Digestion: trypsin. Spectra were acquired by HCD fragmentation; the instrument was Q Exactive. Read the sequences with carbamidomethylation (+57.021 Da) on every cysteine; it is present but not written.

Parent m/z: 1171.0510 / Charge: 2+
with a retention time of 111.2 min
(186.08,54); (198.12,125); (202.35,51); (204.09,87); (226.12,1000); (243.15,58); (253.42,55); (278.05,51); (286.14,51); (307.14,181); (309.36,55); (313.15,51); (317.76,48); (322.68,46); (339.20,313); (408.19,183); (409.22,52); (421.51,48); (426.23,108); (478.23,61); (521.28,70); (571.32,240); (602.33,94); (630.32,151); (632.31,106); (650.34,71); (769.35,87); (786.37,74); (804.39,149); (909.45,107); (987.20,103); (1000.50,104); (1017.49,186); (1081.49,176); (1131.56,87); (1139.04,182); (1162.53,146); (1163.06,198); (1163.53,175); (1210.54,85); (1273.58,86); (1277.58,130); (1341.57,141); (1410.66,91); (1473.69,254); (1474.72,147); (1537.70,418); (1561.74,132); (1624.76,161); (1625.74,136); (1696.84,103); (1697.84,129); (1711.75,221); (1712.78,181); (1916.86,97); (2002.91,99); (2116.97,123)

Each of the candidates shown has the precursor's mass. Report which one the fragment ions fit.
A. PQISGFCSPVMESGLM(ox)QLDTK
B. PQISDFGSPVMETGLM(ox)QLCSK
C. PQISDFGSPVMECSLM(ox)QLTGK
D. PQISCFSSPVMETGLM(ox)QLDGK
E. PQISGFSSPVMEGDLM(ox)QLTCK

Option E. Series b and y, matched ions: 6 for A, 4 for B, 4 for C, 4 for D and 19 for E.

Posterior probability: 0.99
Peak annotations: 198.12 -> a2+; 226.12 -> b2+; 307.14 -> y2+; 339.20 -> b3+; 408.19 -> y3+; 426.23 -> b4+; 521.28 -> y4+; 602.33 -> a6+; 630.32 -> b6+; 632.31 -> y5-NH3+; 769.35 -> y13++; 786.37 -> b8-H2O+; 804.39 -> b8+; 909.45 -> y7+; 1000.50 -> b10+; 1081.49 -> y9+; 1131.56 -> b11+; 1162.53 -> prec-NH3++; 1210.54 -> y10+; 1277.58 -> y11-CH4SO+; 1341.57 -> y11+; 1537.70 -> y13+; 1624.76 -> y14+; 1711.75 -> y15+; 1916.86 -> b18-NH3+; 2002.91 -> y18+